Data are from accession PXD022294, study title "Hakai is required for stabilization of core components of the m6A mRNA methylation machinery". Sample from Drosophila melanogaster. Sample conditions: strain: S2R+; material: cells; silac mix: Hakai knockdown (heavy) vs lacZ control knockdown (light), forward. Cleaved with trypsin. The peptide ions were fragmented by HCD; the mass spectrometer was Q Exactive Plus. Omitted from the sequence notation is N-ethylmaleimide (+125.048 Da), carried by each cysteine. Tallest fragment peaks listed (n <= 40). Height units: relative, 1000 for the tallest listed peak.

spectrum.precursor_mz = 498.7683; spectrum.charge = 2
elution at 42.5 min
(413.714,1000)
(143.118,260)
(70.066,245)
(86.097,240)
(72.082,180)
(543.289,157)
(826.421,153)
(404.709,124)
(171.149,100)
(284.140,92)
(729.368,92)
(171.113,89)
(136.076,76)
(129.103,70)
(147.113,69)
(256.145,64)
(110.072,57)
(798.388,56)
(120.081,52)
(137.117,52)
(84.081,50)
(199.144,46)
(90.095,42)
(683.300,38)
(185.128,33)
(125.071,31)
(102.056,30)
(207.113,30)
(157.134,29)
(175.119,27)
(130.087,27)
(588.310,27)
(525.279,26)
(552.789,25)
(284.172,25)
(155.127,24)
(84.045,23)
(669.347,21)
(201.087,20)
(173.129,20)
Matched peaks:
147.113  y1 +K
284.172  y2 +H
543.289  y5 +SAT
729.368  y6 +W
826.421  y7 +P
413.714  y7 2+
171.113  b2 +GL
129.103  y1-H2O
130.087  y1-NH3
525.279  y5-H2O
404.709  y7-H2O 2+
143.118  a2
256.145  int PW-CO
284.140  int PW
70.066  imm P
84.081  imm K-NH3
86.097  imm L/I
110.072  imm H
Sequence: GLPWSATHK
Conf.: confident, 99%
Next best: none close
PTMs: none
Precursor mass error: +3.2 ppm
Explained intensity: 74%
Bonds covered: 5 of 8
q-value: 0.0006
Observed mass: 995.522 Da